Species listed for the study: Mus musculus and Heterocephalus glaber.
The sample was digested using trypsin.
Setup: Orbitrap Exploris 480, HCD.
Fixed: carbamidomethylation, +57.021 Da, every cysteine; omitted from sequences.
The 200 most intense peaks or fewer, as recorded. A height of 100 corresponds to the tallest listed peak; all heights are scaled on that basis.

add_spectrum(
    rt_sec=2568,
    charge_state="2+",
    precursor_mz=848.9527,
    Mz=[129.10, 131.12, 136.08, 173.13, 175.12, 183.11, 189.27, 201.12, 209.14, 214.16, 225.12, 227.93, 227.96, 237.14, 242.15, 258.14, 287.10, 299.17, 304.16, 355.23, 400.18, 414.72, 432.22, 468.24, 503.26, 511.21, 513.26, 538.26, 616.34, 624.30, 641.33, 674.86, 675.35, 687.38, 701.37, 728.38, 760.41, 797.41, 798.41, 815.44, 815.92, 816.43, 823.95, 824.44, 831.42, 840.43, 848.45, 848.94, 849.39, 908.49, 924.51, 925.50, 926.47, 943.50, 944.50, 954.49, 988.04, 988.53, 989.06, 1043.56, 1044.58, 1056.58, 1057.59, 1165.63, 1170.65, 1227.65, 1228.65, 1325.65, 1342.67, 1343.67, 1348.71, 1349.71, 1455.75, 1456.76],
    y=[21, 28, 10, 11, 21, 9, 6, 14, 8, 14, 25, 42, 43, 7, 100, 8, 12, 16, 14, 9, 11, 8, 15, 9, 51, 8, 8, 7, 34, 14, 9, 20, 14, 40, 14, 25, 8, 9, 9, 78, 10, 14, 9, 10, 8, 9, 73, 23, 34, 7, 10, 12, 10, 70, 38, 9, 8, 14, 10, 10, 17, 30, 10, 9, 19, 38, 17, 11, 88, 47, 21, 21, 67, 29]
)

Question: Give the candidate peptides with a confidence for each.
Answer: LQLN[Deamidated]GNLQQALAQER, 99%

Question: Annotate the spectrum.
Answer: {"242.15": "b2", "1342.67": "y12", "815.44": "y7", "943.50": "y8", "1455.75": "y13", "503.26": "y4", "1343.67": "y12 iso1", "687.38": "y6", "944.50": "y8 iso1", "1227.65": "y11", "616.34": "y5", "1056.58": "y9", "1456.76": "y13 iso1", "728.38": "y13(2+)", "225.12": "b2-NH3", "175.12": "y1", "1170.65": "y10", "1228.65": "y11 iso1", "432.22": "y3", "304.16": "y2", "214.16": "a2", "624.30": "b6-NH3", "287.10": "N[Deamidated]GN internal", "925.50": "y8-H2O", "1325.65": "y12-NH3", "400.18": "LN[Deamidated]GN internal", "1057.59": "y9 iso1", "926.47": "y8-NH3", "798.41": "y7-NH3", "840.43": "prec-NH3(2+)", "355.23": "b3", "641.33": "b6"}

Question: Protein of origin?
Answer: Fatty acid synthase (FASN, A0A0N8EUW9, Heterocephalus glaber), residues 1189 to 1203; number of other genes with the same peptide: 1.

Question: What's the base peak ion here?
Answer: m/z 242.15 is b2: the first 2 residues (LQ), charge 1+.

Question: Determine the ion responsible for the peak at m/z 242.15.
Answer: Ion b2 is the peak at m/z 242.15: the first 2 residues (LQ), charge 1+.

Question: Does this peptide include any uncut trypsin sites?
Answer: No, none.